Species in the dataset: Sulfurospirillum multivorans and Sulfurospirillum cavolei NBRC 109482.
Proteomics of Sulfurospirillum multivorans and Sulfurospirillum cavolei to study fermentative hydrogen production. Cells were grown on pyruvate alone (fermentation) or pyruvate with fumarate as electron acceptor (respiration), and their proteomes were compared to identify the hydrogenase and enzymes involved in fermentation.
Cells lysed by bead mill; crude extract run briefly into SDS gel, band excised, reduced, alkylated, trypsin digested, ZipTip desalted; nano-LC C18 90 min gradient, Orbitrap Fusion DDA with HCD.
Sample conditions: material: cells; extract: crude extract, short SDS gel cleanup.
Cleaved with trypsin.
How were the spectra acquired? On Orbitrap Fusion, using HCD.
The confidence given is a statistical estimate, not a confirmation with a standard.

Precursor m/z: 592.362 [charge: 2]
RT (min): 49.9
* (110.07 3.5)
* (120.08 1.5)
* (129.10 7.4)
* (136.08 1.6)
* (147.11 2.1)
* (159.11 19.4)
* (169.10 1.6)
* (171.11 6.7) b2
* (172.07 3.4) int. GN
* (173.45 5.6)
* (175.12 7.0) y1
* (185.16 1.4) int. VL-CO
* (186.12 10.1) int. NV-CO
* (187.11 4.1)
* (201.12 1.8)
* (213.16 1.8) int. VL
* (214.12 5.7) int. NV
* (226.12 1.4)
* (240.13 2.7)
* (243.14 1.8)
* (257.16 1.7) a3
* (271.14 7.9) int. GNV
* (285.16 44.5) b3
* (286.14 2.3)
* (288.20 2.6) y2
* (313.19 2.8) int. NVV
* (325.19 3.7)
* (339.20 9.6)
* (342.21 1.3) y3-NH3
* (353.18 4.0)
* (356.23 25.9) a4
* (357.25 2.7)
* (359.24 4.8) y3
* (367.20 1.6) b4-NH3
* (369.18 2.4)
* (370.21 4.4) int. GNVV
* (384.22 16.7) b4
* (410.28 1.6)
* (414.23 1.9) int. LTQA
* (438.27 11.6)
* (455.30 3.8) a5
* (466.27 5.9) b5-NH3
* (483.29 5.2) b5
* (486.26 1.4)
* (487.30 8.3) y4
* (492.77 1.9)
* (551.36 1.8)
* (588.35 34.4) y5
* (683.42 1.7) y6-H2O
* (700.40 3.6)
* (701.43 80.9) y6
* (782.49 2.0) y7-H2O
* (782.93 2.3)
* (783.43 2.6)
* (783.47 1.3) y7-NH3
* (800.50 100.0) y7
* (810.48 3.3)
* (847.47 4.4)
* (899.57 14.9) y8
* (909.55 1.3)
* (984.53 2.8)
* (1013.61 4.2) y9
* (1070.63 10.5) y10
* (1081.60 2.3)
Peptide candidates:
#1 LGNVVLTQALR - confident
Mods: none; Molecular formula: C52H94N16O15; Calculated mass: 1182.7085 Da; Protein: Outer membrane receptor (SMUL_2085, A0AA86AM44); Location: 416-426; Measured neutral mass: 1182.709 Da
Another precursor seems to contribute: SVVEKEQPDGVIVHFGGQTPLK (4+), giving y1 (147.11) | b2 (187.11) | y3 (357.25) | y7 (700.40) | y8 (847.47) | y9 (984.53)